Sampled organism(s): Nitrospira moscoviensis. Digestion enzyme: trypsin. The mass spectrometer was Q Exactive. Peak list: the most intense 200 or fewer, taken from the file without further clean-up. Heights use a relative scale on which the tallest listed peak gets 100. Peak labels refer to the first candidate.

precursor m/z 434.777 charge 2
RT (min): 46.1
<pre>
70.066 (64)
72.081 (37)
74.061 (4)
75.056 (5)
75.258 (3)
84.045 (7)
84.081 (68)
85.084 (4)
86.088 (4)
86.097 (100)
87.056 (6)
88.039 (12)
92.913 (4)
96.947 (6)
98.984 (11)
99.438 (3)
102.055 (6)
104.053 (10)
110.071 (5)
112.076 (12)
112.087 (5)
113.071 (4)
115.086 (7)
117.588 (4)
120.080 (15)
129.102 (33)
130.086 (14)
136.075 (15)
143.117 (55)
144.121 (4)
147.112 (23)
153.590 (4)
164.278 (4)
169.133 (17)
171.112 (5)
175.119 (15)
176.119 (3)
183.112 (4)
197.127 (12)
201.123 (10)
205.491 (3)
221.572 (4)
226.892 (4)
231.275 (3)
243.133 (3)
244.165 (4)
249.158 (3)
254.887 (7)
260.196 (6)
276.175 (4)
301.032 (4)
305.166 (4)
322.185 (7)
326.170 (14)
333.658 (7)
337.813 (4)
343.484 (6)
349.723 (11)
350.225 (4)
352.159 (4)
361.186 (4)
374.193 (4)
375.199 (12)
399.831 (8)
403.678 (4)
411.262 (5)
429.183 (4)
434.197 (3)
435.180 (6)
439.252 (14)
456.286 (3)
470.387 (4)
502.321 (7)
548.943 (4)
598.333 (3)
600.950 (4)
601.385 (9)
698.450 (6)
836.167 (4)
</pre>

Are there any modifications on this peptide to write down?
No modifications to list.

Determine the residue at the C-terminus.
Lysine, i.e. K.

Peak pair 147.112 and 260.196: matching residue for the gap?
It works out to 113.084, which fits leucine or isoleucine (L/I) (residue mass 113.084).

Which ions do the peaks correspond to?
147.112 y1, 260.196 y2, 502.321 y4, 601.385 y5, 349.723 y6(2+), 171.112 b2, 129.102 y1-18, 130.086 y1-17, 143.117 a2, 169.133 int PV-28, 197.127 int PV, 243.133 int EI, 326.170 int PVE, 439.252 int IPVE, 70.066 imm. P, 72.081 imm. V, 84.045 imm. E-18, 84.081 imm. K-17, 86.097 imm. L/I, 102.055 imm. E, 85.084 imm. K-17 isotope, 144.121 a2 isotope, 350.225 y6(2+) isotope

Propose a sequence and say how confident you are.
GIPVEIIK (0.98)